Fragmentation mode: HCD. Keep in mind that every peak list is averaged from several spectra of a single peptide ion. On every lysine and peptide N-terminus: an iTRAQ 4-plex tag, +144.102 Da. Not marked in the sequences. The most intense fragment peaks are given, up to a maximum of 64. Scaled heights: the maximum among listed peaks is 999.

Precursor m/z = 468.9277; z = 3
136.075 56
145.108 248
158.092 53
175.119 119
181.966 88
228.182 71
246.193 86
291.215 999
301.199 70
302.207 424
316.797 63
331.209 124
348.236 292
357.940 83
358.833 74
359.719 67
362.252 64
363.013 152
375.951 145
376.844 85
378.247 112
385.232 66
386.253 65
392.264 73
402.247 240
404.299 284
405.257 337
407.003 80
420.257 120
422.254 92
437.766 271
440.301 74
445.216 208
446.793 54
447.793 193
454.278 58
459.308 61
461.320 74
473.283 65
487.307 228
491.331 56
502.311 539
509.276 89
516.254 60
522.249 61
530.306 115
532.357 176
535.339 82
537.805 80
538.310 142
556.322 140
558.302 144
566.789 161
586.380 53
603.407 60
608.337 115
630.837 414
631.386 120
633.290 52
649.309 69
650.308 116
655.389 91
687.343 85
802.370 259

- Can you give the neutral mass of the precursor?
  The calculation (m/z − 1.00728) × 3 returns 1403.761 Da.

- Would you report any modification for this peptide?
  No, none.

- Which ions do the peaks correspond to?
  145.108: whole tag | 291.215: y1 | 302.207: y4 2+ | 359.719: y5 2+ | 445.216: b3 | 487.307: y3-NH3 | 530.306: a4 | 537.805: y8 2+ | 558.302: b4 | 586.380: y4-NH3 | 603.407: y4 | 687.343: b5 | 802.370: b6

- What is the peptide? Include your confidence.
  GENLEDVGRK [99%]